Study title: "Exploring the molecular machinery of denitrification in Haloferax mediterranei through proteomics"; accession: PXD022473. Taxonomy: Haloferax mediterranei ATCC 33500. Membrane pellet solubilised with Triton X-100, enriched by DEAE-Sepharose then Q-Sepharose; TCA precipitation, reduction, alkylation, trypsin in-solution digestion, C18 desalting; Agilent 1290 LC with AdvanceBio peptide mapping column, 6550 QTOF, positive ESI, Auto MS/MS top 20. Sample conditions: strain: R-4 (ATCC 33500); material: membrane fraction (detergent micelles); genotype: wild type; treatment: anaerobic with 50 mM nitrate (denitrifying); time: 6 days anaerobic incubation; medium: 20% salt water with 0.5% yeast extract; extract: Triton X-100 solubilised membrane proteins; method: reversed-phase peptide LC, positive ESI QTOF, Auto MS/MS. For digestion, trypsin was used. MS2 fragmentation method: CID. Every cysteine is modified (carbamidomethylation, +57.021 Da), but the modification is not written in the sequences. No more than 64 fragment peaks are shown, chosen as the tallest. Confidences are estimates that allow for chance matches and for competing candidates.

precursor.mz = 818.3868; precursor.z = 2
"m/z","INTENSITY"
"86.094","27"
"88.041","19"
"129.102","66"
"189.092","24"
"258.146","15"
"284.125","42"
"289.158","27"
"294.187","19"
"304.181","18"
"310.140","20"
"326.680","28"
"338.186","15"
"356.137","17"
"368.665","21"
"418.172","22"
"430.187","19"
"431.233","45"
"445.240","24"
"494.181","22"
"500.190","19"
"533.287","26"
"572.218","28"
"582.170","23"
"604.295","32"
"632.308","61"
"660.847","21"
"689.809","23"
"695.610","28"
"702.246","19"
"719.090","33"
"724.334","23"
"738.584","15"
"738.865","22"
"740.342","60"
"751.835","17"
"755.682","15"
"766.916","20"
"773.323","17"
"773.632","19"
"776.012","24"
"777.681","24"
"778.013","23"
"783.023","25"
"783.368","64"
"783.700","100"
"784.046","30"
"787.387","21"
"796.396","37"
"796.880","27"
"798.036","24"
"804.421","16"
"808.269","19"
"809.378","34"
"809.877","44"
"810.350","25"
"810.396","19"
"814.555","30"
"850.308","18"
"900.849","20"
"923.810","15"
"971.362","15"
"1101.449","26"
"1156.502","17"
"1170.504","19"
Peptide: no reliable match